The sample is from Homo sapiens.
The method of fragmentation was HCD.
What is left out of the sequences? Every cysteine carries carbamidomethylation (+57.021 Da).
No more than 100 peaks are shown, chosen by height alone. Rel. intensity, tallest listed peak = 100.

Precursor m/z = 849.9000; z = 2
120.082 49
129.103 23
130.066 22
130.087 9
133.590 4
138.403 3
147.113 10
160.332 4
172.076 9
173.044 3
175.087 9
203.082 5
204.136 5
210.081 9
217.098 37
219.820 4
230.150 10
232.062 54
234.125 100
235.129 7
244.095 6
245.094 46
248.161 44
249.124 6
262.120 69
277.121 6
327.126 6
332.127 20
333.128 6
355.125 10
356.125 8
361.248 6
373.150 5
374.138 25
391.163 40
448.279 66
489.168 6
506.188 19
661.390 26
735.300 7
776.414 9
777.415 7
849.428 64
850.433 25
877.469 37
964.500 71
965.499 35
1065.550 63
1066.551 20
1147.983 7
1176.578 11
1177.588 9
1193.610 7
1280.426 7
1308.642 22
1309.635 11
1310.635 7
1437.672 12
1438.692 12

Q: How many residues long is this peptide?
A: The peptide is 15 residues long.

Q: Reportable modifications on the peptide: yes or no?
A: No, none.

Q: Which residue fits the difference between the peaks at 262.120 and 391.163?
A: The gap equals 129.043 and corresponds to glutamate (E), which has a residue mass of 129.043.

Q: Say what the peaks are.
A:
| m/z | ion |
|---|---|
| 147.113 | y1 +K |
| 248.161 | y2 +T |
| 361.248 | y3 +I |
| 448.279 | y4 +S |
| 661.390 | y6 +NV |
| 776.414 | y7 +D |
| 877.469 | y8 +T |
| 964.500 | y9 +S |
| 1065.550 | y10 +T |
| 1193.610 | y11 +Q |
| 1308.642 | y12 +D |
| 1437.672 | y13 +E |
| 262.120 | b2 +NF |
| 391.163 | b3 +E |
| 506.188 | b4 +D |
| 735.300 | b6 +QT |
| 129.103 | y1-18 |
| 130.087 | y1-17 |
| 230.150 | y2-18 |
| 1176.578 | y11-17 |
| 245.094 | b2-17 |
| 373.150 | b3-18 |
| 374.138 | b3-17 |
| 489.168 | b4-17 |
| 234.125 | a2 |
| 244.095 | DQ internal |
| 249.124 | FE-28 internal |
| 277.121 | FE internal |
| 120.082 | immonium F |
| 235.129 | a2 13C |
| 777.415 | y7 13C |
| 965.499 | y9 13C |
| 1066.551 | y10 13C |
| 1177.588 | y11-17 13C |
| 1309.635 | y12 13C |
| 1310.635 | y12 13C2 |

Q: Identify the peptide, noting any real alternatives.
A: NFEDQTSTDNVSITK, almost certain, 99%

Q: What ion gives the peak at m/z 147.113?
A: Ion y1 is the peak at m/z 147.113: the last residue (K), charge 1+.

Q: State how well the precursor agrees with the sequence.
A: The calculated m/z equals 849.8945; accordingly, the error equals +6.5 ppm.

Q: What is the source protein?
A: Zinc finger C3H1 domain-containing protein (ZFC3H1, O60293), residues 265 to 279.

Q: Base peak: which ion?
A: Ion: a2. m/z: 234.125. Corresponds to the first 2 residues (NF), charge 1+, minus CO.